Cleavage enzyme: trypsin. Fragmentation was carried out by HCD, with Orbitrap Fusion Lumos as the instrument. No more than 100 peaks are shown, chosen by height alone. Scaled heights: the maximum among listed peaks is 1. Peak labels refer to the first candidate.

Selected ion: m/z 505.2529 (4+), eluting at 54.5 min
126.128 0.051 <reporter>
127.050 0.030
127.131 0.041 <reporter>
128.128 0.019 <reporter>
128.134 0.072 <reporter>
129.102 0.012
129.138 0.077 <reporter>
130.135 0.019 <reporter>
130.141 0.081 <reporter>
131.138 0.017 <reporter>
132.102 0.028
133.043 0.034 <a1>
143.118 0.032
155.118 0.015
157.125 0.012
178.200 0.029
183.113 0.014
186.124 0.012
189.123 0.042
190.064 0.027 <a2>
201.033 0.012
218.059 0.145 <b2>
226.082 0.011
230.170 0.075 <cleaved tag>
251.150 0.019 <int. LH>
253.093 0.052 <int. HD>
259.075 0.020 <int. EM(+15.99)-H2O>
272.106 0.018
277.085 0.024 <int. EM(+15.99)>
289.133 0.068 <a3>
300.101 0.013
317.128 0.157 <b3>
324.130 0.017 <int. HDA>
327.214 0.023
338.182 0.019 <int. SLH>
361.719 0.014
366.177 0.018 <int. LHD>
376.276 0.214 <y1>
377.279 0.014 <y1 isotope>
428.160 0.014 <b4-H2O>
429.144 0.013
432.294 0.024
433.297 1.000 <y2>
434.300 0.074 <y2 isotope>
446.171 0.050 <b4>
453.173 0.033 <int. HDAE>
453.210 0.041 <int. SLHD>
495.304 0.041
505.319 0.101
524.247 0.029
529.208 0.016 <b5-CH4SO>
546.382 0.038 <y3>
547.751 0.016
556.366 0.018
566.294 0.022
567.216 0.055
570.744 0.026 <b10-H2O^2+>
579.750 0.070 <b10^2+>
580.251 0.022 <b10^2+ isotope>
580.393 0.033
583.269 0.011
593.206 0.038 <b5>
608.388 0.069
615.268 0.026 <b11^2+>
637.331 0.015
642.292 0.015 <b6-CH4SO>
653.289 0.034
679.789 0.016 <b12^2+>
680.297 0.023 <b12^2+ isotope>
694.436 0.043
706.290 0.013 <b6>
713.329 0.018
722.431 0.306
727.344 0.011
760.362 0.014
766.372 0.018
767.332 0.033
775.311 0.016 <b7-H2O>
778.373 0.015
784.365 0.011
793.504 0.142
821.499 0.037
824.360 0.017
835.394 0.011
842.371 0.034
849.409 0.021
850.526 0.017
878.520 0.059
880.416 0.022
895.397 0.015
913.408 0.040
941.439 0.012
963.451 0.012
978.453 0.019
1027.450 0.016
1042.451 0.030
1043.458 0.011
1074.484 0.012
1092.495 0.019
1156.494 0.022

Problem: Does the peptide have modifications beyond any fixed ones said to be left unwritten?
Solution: Yes. Modification entry: carbamidomethylation on C1, oxidation on M5 and a TMT 6/10/11-plex tag on K16.

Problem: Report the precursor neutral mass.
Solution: From (m/z − 1.00728) × 4 we get 2016.982 Da.

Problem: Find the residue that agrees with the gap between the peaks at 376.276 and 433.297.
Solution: A gap of 57.021 fits glycine (G), residue mass 57.021.

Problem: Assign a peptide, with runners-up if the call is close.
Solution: C(+57.02)GVEM(+15.99)LSLHDAENIGK(+229.16)
Confidence: 99%

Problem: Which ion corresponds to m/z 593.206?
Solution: The peak at m/z 593.206 belongs to b5, i.e. the first 5 residues (CGVEM), charge 1+.

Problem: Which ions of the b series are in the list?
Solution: b2, b3, b4, b5, b6, b10, b11 and b12.

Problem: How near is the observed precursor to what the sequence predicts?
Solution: Calc. m/z 505.2526, error +0.7 ppm.